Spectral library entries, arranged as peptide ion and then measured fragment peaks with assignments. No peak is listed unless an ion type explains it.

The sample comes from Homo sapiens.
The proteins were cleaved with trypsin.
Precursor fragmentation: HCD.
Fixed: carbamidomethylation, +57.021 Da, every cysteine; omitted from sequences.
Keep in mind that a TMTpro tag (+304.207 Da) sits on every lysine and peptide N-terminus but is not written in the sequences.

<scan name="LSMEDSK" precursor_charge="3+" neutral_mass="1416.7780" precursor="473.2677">
<productMz>505.333 451.322 418.300 636.373 538.354 487.322 653.381 305.216 608.378 390.306 635.370 618.362 765.416 477.338 227.066 764.412 175.071 269.681 782.424 880.442 191.085 261.091 520.344 245.077 737.420 260.675 203.066 233.096 318.190 219.080 376.116</productMz>
<rel_int>100 60 48 36 35 34 26 24 15 13 12 11 10 9 9 8 8 6 6 5 5 4 4 3 3 3 3 2 2 2 2</rel_int>
<label>"b2+" "y1+" "b1+" "b3+" "y2+" "b2-H2O+" "y3+" "tag ion" "a3+" "a1+" "y3-H2O+" "b3-H2O+" "b4+" "a2+" "int(ED-H2O)" "y4-H2O+" "int(DS-CO)" "y2++" "y4+" "b5+" "int(SM-CO)" "int(ME)" "y2-H2O+" "int(ED)" "a4+" "y2-H2O++" "int(DS)" "int(ME-CO)" "y3-H2O++" "int(SM)" "int(MED)"</label>
</scan>
ID confidence: 99%

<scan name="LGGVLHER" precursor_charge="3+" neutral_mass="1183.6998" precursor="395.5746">
<productMz>532.343 441.220 554.304 221.114 110.071 175.119 631.411 304.162 603.416 475.321 767.415 305.215 418.300 424.194 251.150 277.656 267.109 504.348 390.305 710.393 537.278 744.494 287.135 380.193 653.372 112.087 223.156 158.092 239.114 750.390 249.099 286.151</productMz>
<rel_int>100 68 52 46 45 41 31 27 27 26 26 22 17 12 12 11 9 9 7 5 5 5 4 4 3 3 3 3 3 3 3 2</rel_int>
<label>"b3+" "y3+" "y4+" "y3++" "immonium H" "y1+" "b4+" "y2+" "a4+" "b2+" "y7+" "tag ion" "b1+" "y3-NH3+" "int(LH)" "y4++" "int(HE)" "a3+" "a1+" "y6+" "y4-NH3+" "b5+" "y2-NH3+" "int(LHE)" "y5+" "immonium R-NH3" "int(LH-CO)" "y1-NH3+" "int(HE-CO)" "y7-NH3+" "int(HE-H2O)" "y2-H2O+"</label>
</scan>
ID confidence: 99%

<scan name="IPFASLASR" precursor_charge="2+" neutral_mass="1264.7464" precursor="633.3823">
<productMz>418.300 848.460 390.305 305.215 175.119 316.165 831.434 820.486 245.126 403.197 662.419 604.339 158.092 587.316 830.450 516.279 802.476 733.454 333.187 262.151 112.087 446.270 272.159</productMz>
<rel_int>100 68 43 33 17 11 11 8 7 7 6 5 5 5 4 4 4 4 3 3 3 2 2</rel_int>
<label>"b1+" "y8+" "a1+" "tag ion" "y1+" "y3-NH3+" "y8-NH3+" "b5+" "y2-NH3+" "int(PFAS)" "b3+" "y6+" "y1-NH3+" "y6-NH3+" "y8-H2O+" "y5-NH3+" "b5-H2O+" "b4+" "y3+" "y2+" "immonium R-NH3" "y4+" "int(ASL)"</label>
</scan>
ID confidence: 99%

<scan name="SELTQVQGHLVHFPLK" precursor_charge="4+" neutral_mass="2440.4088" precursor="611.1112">
<productMz>661.457 110.071 451.321 120.081 521.289 634.374 564.404 643.347 642.846 699.891 735.422 699.389 331.233 863.476 749.424 748.923 183.149 808.525 717.407 945.587 1147.626 817.453 308.171 962.541 392.248 731.933 606.375 305.216 211.144 167.093 230.114 195.087 323.147 835.481 350.219 493.297 407.237 1090.603 436.229 789.974</productMz>
<rel_int>100 88 78 62 59 48 35 35 33 30 28 28 27 25 20 20 19 18 16 12 11 10 10 9 9 8 8 8 7 7 7 6 6 6 5 5 5 5 5 5</rel_int>
<label>"y3+" "immonium H" "y1+" "immonium F" "b2+" "b3+" "y2+" "b9++ M+1" "b9++" "b10++ M+1" "b4+" "b10++" "y3++" "b5+" "b11++ M+1" "b11++" "int(PL-CO)" "y4+" "b4-H2O+" "y5+" "b8+" "b12++" "int(GHL)" "b6+" "b1+" "y10-NH3++" "a3+" "tag ion" "int(PL)" "int(GH-CO)" "int(TQ)" "int(GH)" "int(QGH)" "a5+" "int(HLV)" "a2+" "int(GHLV)" "b7+" "int(QGHL)" "y11++"</label>
</scan>
ID confidence: 99%

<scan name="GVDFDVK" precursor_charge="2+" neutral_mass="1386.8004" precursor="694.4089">
<productMz>838.427 451.322 576.333 550.390 812.484 305.216 937.495 362.238 665.417 461.306 927.511 723.401 433.310 909.502 120.081 685.895 910.492 378.128 334.240</productMz>
<rel_int>100 98 68 56 31 31 28 23 18 16 15 15 12 8 5 5 4 3 2</rel_int>
<label>"b5+" "y1+" "b3+" "y2+" "y4+" "tag ion" "b6+" "b1+" "y3+" "b2+" "y5+" "b4+" "a2+" "y5-H2O+" "immonium F" "precursor-NH3++" "y5-NH3+" "int(DFD)" "a1+"</label>
</scan>
ID confidence: 99%